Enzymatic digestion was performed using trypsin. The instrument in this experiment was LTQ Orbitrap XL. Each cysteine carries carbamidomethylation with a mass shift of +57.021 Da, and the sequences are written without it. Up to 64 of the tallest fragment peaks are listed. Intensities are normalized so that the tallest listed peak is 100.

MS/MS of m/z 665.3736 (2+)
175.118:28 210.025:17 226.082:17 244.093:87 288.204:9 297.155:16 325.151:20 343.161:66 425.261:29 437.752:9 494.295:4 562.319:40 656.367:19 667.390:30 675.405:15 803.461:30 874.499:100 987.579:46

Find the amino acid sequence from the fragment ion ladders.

The precursor has m/z 665.3736 and charge 2+, which gives a neutral mass of 1328.733 Da.

y ladder from the C-terminus, baseline water + proton = 19.018:
y1 175.118: +156.100 = R
y2 288.204: +113.086 = L/I
y3 425.261: +137.057 = H
y4 562.319: +137.058 = H
y5 675.405: +113.086 = L/I
y6 803.461: +128.056 = Q
y7 874.499: +71.038 = A
y8 987.579: +113.080 = L/I
Subtracting the last y ion from MH+: 342.16 = a gap (could be R + W, in either order)

The b ions, taken from the N-terminus, build up from a proton (1.007):
b2 244.093: +243.086 = a gap (could be D + Q, or E + N, or G + W, in either order)
b3 343.161: +99.068 = V

Result: <gap 243.086>VLAQLHHLR, incomplete where a mass is shown. L stands for leucine or isoleucine, which have the same mass.

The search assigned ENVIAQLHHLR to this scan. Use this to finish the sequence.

243.086: EN, 243.086 by calculation
Peptide mass: 1328.731 Da (calculated).

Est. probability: 99%
Fragment annotation: 874.499 -> y7, 244.093 -> b2, 343.161 -> b3, 987.579 -> y8, 562.319 -> y4, 803.461 -> y6, 425.261 -> y3, 175.118 -> y1, 325.151 -> b3-H2O, 656.367 -> p-H2O(2+), 226.082 -> b2-H2O, 675.405 -> y5, 288.204 -> y2, 437.752 -> y7(2+), 494.295 -> y8(2+)